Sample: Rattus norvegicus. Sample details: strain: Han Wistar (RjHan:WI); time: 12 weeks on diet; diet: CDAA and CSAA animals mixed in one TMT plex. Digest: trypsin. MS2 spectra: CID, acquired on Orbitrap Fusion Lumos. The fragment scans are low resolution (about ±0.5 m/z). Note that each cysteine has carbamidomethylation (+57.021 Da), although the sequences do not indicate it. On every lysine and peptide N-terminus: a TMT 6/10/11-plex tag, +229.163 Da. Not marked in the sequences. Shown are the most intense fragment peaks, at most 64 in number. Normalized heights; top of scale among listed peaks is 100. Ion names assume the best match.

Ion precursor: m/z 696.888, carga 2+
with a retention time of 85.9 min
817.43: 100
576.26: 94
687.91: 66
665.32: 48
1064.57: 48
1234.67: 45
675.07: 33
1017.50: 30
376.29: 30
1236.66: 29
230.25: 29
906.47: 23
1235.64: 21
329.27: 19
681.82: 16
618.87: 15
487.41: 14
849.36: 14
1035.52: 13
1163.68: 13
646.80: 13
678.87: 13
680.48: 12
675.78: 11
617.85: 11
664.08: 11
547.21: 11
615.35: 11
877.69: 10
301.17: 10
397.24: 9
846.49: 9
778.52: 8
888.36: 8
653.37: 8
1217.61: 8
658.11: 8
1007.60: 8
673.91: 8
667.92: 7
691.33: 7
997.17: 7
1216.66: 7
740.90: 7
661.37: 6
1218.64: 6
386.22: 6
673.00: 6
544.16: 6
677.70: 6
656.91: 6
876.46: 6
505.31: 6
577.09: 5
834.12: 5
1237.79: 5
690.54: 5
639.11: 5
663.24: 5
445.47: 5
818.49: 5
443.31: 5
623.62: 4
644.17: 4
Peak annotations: {"y1 +K": 376.29, "y2 +E": 505.31, "y3 +A": 576.26, "y4 +D": 691.33, "y5 +S": 778.52, "y6 +A": 849.36, "y7 +G": 906.47, "y8 +T": 1007.60, "y9 +G": 1064.57, "b1 +V": 329.27, "b2 +G": 386.22, "b3 +T": 487.41, "b5 +GA": 615.35, "b7 +SD": 817.43, "b9 +AE": 1017.50, "a1": 301.17, "precursor-H2O^2": 687.91, "y3 13C": 577.09, "b7 13C": 818.49}
Peptide: VGTGASDAEK
Estimated probability: 99%
Alternatives: none close
Mods: only the fixed ones
Monoisotopic mass: 1391.7662 Da
Matched intensity: 49%
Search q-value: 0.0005
From protein: Gelsolin (Gsn, Q68FP1)
Location: 604-613
Organism: Rattus norvegicus
Observed mass: 1391.761 Da
Peptide ends: one end was not made by the enzyme